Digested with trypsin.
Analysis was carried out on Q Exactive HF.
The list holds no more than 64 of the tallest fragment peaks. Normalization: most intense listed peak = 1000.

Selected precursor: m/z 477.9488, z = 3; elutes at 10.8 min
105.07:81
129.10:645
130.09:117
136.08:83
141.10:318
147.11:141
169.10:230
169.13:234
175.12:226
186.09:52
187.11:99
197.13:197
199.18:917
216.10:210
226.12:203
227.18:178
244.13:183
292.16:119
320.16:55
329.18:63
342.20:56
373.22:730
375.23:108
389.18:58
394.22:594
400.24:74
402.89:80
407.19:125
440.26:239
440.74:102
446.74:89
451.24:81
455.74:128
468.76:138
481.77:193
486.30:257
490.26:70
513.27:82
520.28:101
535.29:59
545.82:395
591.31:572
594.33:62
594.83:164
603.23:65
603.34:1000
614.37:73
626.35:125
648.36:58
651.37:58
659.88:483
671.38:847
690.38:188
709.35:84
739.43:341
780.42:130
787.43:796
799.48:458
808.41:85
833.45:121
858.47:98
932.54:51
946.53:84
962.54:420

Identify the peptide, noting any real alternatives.
1. LLDKYKGQLPTR (0.99)

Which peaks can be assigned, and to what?
imm. Y = 136.08; y1 = 175.12; GQ internal = 186.09; y3++ = 187.11; a2 = 199.18; b2 = 227.18; DK internal = 244.13; KY internal = 292.16; b3 = 342.20; y3 = 373.22; y7++ = 400.24; DKY internal = 407.19; y11+++ = 440.26; y8++ = 481.77; y4 = 486.30; LDKY internal = 520.28; DKYK internal = 535.29; y9++ = 545.82; y10-H2O++ = 594.33; y10-NH3++ = 594.83; y10++ = 603.34; y11-NH3++ = 651.37; y11++ = 659.88; y6 = 671.38; y7 = 799.48; b8 = 946.53; y8 = 962.54